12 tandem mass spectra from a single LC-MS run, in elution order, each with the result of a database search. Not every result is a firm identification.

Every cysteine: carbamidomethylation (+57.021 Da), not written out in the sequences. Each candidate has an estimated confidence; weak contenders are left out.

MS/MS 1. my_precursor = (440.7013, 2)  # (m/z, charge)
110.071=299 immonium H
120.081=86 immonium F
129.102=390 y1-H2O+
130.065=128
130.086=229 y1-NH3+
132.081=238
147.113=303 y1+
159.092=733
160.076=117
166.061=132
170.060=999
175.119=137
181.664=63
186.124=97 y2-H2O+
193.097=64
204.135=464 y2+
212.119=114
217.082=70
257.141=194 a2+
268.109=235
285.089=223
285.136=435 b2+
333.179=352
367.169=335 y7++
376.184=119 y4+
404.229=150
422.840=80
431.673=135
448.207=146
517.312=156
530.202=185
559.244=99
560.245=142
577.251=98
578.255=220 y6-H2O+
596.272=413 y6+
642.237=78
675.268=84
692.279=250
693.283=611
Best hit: FHGYGDGK
How sure: 99%
Other possibilities: none
Elemental formula: C40H53N11O12 | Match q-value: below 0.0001 | Taxon: Mycobacterium tuberculosis | Neutral mass: 879.388 Da
Likely also present: WDEDGEK [z=2] - y3+ (333.179), y4+ (448.207), y5+ (577.251), y6+ (692.279)

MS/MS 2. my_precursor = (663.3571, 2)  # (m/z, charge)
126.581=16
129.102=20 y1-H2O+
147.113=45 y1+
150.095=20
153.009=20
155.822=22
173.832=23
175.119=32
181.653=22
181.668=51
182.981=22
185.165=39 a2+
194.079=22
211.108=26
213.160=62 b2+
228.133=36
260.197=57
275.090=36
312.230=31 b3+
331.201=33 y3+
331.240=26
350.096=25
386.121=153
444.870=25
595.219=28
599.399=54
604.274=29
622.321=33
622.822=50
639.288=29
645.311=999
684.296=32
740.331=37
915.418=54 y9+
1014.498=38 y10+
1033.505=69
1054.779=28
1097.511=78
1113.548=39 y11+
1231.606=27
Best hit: IVVVSSGTHDPSK
How sure: 90%
Other possibilities: none
Elemental formula: C57H96N16O20 | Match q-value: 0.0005 | Taxon: Mycobacterium tuberculosis | Neutral mass: 1324.700 Da

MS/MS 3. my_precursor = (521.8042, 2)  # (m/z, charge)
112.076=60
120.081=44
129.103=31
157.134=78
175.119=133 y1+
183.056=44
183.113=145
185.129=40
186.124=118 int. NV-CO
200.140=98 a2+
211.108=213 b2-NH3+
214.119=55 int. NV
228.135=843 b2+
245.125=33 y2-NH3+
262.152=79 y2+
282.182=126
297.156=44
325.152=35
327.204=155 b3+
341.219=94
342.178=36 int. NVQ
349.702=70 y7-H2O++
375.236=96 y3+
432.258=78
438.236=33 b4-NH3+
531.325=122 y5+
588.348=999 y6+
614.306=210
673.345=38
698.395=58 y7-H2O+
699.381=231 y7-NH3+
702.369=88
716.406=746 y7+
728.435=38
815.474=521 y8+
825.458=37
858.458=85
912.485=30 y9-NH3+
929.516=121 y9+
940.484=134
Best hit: LNVQGGVLSR
How sure: 99%
Other possibilities: none
Elemental formula: C44H79N15O14 | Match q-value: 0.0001 | Taxon: Mycobacterium tuberculosis | Neutral mass: 1041.594 Da

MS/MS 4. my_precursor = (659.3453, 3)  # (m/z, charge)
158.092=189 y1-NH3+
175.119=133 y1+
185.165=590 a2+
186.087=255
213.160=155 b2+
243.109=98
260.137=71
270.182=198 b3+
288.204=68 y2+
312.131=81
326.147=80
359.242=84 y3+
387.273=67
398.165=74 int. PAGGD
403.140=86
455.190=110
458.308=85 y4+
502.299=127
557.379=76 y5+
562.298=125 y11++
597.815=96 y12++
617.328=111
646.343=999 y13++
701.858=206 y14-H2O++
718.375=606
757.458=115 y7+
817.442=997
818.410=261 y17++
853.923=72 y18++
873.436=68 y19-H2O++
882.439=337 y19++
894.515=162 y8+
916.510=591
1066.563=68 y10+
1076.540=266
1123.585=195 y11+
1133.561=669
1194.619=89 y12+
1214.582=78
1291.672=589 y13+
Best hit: IVGAGGTEPAGGDHAEVVALR
How sure: 99%
Other possibilities: none
Elemental formula: C84H138N26O29 | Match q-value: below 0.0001 | Taxon: Mycobacterium tuberculosis | Neutral mass: 1975.014 Da
Likely also present: NAGCVVTDDVIR [z=2] - b2+ (186.087), b3+ (243.109), y3+ (387.273), b4+ (403.140), y4+ (502.299), y5+ (617.328), y6+ (718.375), y7+ (817.442), y8+ (916.510), y9+ (1076.540), y10+ (1133.561)

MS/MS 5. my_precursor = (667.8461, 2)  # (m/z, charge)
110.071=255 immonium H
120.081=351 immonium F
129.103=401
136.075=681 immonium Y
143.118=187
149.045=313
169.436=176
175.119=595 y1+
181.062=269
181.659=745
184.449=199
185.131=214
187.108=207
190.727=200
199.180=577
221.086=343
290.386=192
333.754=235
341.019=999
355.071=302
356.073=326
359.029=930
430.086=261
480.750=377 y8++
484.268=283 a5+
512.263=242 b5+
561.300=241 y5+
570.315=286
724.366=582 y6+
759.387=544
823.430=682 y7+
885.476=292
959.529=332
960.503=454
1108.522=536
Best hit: FAGVHVYGDITR
How sure: 90%
Other possibilities: none
Elemental formula: C61H91N17O17 | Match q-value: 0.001 | Taxon: Mycobacterium tuberculosis | Neutral mass: 1333.678 Da

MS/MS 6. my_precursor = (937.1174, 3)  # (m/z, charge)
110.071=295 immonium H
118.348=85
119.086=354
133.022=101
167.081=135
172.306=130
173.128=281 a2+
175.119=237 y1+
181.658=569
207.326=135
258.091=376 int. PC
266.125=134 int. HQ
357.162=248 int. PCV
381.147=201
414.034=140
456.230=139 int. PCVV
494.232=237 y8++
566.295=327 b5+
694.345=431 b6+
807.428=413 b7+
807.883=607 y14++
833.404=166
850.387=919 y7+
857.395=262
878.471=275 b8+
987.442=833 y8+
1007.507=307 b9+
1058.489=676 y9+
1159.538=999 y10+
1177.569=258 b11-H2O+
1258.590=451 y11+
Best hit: SLIDHQLAESTPCVVTAHGTTCQQR
How sure: 99%
Other possibilities: none
Elemental formula: C115H189N37O41S2 | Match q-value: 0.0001 | Taxon: Mycobacterium tuberculosis | Neutral mass: 2808.330 Da

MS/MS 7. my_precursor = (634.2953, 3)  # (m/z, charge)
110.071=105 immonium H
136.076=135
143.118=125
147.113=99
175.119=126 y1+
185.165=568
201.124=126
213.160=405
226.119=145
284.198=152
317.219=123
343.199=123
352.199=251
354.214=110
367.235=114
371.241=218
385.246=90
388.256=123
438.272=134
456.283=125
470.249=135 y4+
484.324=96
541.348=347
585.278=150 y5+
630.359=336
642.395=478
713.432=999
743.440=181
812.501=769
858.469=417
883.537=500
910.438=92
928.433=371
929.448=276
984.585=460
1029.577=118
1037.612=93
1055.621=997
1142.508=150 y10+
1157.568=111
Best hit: VSELCGLDVDDIDTGHR
How sure: 90%
Other possibilities: none
Elemental formula: C77H125N23O31S | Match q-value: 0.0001 | Taxon: Mycobacterium tuberculosis | Neutral mass: 1899.864 Da
Likely also present: LVATAVATGLPVR [z=2] - b2+ (213.160), b3+ (284.198), y3+ (371.241), b4+ (385.246), b5+ (456.283), y4+ (484.324), y5+ (541.348), y6+ (642.395), y7+ (713.432), y8+ (812.501), y9+ (883.537), y10+ (984.585), y11+ (1055.621)

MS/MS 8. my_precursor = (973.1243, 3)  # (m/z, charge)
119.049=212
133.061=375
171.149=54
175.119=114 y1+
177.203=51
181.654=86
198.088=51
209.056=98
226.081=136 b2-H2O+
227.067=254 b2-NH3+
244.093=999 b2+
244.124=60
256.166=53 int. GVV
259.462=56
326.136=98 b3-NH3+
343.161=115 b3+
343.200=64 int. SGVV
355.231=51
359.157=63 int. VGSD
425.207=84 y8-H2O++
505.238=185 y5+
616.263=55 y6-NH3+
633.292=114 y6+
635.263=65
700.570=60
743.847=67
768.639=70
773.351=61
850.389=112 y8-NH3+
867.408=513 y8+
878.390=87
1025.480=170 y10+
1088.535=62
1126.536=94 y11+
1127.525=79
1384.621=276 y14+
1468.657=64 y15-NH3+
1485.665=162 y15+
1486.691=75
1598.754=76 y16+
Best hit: DQVGSDEFSGVVVLTGSNTGTPHQGSADR
How sure: 90%
Other possibilities: none
Elemental formula: C120H189N37O48 | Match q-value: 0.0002 | Taxon: Mycobacterium tuberculosis | Neutral mass: 2916.351 Da

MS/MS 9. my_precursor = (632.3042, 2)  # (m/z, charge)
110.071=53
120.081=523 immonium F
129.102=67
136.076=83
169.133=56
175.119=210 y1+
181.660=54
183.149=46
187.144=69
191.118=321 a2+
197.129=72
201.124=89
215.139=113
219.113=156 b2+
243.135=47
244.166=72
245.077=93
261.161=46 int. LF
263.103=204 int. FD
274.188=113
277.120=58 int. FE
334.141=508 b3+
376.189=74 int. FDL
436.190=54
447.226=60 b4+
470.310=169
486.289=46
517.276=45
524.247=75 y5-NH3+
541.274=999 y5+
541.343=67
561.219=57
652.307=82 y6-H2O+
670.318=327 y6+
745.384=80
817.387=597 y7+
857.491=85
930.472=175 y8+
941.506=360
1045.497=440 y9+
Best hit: AFDLFEPGPDR
How sure: 99%
Other possibilities: none
Elemental formula: C58H82N14O18 | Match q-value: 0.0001 | Taxon: Mycobacterium tuberculosis | Neutral mass: 1262.594 Da
Likely also present: TLGKPVNFVPVIDQDVR [z=3] - b2+ (215.139), y2+ (274.188), y4+ (517.276), y6+ (745.384), b8+ (857.491), y8+ (941.506)

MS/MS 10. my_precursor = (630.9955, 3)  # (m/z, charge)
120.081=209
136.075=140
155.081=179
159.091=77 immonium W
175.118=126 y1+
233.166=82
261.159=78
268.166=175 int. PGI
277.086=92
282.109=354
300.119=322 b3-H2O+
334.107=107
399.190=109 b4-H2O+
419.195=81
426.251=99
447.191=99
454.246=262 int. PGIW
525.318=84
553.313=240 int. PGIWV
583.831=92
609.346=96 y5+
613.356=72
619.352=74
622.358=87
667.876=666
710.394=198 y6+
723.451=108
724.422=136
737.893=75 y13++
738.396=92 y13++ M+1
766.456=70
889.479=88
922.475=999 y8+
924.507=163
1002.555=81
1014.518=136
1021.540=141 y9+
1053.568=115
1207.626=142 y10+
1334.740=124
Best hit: DTTVPGIWVPDTPLSHR
How sure: 90%
Other possibilities: none
Elemental formula: C85H131N23O26 | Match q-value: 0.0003 | Taxon: Mycobacterium tuberculosis | Neutral mass: 1889.965 Da

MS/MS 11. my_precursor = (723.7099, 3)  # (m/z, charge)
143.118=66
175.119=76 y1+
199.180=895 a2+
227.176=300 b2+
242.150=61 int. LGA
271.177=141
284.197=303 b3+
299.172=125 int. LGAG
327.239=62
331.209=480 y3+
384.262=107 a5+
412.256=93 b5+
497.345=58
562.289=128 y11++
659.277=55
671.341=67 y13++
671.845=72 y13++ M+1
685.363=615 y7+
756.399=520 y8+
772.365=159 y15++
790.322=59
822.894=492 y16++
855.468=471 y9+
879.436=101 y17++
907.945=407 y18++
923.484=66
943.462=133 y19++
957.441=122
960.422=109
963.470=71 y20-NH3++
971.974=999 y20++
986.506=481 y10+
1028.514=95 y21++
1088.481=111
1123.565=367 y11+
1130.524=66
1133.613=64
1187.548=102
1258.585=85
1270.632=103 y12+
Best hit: LLGAGITSDAFHMVAPAADGVR
How sure: 99%
Other possibilities: none
Elemental formula: C95H153N27O29S | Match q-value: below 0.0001 | Taxon: Mycobacterium tuberculosis | Neutral mass: 2168.108 Da

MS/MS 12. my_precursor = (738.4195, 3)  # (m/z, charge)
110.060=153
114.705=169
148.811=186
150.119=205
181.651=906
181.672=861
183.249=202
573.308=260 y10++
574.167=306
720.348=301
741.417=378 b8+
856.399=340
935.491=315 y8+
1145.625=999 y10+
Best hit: TGIDVALALLTPIVGQEFLDK
How sure: 60%
Other possibilities: something else (prob. 40%)
Neutral mass: 2212.237 Da

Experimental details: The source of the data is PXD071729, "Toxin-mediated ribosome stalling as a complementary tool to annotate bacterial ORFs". Organism of origin: Mycobacterium tuberculosis H37Rv. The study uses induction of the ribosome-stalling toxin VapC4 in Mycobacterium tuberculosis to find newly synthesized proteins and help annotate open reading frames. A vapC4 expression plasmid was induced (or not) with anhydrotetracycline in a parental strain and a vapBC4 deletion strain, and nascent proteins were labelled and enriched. Proteins were digested with trypsin. The peptides were measured on Orbitrap Eclipse.